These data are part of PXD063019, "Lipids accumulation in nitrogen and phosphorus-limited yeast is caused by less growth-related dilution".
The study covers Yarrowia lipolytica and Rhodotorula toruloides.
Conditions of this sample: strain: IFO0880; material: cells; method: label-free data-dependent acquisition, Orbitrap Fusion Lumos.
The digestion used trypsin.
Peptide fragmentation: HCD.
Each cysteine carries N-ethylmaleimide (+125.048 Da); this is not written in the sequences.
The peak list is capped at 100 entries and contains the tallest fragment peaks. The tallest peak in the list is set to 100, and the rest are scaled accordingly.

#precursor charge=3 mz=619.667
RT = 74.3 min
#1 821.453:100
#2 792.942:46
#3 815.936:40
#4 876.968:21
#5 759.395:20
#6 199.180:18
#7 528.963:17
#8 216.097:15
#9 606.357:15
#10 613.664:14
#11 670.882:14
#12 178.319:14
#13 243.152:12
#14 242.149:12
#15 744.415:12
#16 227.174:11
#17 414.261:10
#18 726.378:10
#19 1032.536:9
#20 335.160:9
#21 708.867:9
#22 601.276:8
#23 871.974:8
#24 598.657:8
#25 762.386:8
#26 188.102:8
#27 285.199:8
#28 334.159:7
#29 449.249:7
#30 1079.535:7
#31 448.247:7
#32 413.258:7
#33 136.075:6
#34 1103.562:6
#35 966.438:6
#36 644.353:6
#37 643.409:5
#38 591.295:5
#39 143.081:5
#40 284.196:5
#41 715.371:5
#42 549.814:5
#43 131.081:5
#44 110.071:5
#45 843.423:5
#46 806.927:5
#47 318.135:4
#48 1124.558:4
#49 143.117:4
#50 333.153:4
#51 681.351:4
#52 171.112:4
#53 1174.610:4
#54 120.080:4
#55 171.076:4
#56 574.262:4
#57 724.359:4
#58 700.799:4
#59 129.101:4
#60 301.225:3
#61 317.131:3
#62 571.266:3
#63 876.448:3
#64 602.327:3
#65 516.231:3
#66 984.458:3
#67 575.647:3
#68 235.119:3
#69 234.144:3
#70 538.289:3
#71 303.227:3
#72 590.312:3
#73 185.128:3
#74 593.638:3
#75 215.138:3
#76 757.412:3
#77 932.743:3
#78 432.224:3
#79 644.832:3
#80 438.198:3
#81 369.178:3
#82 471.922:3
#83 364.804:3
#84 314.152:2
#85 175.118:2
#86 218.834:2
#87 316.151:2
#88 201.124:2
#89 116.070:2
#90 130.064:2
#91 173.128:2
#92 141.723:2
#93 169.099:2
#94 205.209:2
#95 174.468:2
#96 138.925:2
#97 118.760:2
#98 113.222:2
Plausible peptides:
* NTGPFELRPSDILIER: very strong
PTMs: none
Elemental formula: C82H133N23O26
Share of listed intensity explained: 36%
Observed mass: 1855.979 Da
Order not shown by the fragments: R8-D11, I12-E15
Matched peaks: 821.453 y14++, 792.942 y13++, 528.963 y13+++, 216.097 b2, 606.357 y10++, 613.664 prec-H2O+++, 670.882 y11++, 744.415 y12++, 871.974 y15++, 188.102 a2, 643.409 y5, 549.814 y9++, 120.080 immonium F, 175.118 y1, 316.151 SDI internal